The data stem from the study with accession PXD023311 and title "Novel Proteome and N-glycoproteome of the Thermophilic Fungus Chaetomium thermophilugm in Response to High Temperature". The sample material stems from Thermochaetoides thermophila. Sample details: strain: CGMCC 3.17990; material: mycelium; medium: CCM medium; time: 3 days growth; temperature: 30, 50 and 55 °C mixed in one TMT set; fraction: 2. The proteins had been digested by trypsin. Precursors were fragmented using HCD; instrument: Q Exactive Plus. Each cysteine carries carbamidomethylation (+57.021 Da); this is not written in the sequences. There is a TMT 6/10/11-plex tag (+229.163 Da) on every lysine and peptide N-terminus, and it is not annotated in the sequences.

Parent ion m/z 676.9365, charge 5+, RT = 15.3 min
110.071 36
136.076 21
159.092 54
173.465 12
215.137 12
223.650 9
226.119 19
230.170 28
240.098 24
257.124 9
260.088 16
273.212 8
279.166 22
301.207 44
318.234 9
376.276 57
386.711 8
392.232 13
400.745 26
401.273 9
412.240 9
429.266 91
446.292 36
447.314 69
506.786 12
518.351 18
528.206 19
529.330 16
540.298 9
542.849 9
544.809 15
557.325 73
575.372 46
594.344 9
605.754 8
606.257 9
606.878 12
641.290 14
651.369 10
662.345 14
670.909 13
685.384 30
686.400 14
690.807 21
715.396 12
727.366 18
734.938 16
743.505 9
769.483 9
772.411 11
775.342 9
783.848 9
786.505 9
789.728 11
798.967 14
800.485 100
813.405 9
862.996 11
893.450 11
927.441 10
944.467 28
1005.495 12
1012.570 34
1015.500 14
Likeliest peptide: AQQQSGDAWGISHDQHQQHPDPQQAK
P(correct): 99%
Chemical formula: C138[13C]8H220N44[15N]2O47; Calculated monoisotopic mass: 3379.6448 Da; Intensity explained: 68%; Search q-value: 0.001; Protein match: Uncharacterized protein (CTHT_0040850, G0SA34); Position in protein: 350-375; Organism: Chaetomium thermophilum; Stretches of unproven order: G6-D7, G10-I11, S12-H13, D14-H19, P20-D21, P22-Q23
Interpreted peaks: 110.071 (immonium H), 159.092 (immonium W), 226.119 (int(PQ)), 230.170 (intact tag), 257.124 (int(QQ)), 260.088 (int(SGD)), 273.212 (a1), 301.207 (b1), 376.276 (y1), 392.232 (y5-17^2+), 400.745 (y5^2+), 401.273 (a2), 412.240 (b2-17), 429.266 (b2), 447.314 (y2), 506.786 (y7^2+), 529.330 (a3), 540.298 (b3-17), 557.325 (b3), 575.372 (y3), 685.384 (b4), 686.400 (y4-17), 727.366 (y17^3+), 772.411 (b5), 800.485 (y5), 893.450 (y13^2+), 927.441 (b7-17), 944.467 (b7), 1005.495 (y15^2+), 1012.570 (y7), 1015.500 (b8)